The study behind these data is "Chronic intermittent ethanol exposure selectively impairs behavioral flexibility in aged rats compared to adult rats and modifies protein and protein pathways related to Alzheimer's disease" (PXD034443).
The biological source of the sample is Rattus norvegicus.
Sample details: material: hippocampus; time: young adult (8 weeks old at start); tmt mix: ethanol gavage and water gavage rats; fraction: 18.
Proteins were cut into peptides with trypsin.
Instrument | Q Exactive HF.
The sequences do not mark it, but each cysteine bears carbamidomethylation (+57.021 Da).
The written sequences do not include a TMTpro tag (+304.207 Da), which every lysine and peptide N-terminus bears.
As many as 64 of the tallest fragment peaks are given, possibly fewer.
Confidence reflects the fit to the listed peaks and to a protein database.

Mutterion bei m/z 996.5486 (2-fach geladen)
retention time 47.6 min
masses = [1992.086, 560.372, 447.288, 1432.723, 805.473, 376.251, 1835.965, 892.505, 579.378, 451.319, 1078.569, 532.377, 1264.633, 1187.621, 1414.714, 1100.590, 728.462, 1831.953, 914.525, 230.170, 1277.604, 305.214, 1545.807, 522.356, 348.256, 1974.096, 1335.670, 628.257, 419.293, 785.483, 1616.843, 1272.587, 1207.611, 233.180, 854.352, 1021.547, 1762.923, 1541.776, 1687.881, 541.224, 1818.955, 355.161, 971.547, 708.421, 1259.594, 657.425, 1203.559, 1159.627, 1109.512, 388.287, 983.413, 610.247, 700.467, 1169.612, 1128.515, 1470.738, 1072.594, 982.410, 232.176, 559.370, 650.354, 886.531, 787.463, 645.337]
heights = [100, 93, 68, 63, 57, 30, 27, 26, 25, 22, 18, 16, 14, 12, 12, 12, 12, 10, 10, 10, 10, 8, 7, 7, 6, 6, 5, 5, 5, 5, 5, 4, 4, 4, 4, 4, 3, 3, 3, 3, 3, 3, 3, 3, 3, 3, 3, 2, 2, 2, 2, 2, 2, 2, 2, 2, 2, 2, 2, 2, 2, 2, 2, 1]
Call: AALPAGEGESPEGAK (prob. 99%)
Elemental formula: C74[13C]14H144N18[15N]4O29 | Theoretical neutral mass: 1991.0821 Da | Mass error: +0.3 ppm | Intensity explained: 85% | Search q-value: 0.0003 | Protein match: Amphiphysin (Amph, O08838) | Species: Rattus norvegicus | Observed mass: 1991.083 Da | Order taken from the database: none
Fragment assignments:
451.32 → y1+
522.36 → y2+
579.38 → y3+
708.42 → y4+
805.47 → y5+
892.51 → y6+
1021.55 → y7+
1078.57 → y8+
1207.61 → y9+
1264.63 → y10+
1335.67 → y11+
1432.72 → y12+
1545.81 → y13+
1616.84 → y14+
376.25 → b1+
447.29 → b2+
560.37 → b3+
657.43 → b4+
728.46 → b5+
785.48 → b6+
914.53 → b7+
971.55 → b8+
1100.59 → b9+
1187.62 → b10+
1470.74 → b13+
1541.78 → b14+
787.46 → y5-H2O+
1414.71 → y12-H2O+
1169.61 → b10-H2O+
348.26 → a1+
419.29 → a2+
532.38 → a3+
700.47 → a5+
886.53 → a7+
1072.59 → a9+
1159.63 → a10+
1992.09 → precursor+
355.16 → int. PAGE
541.22 → int. PAGEGE
305.21 → cleaved tag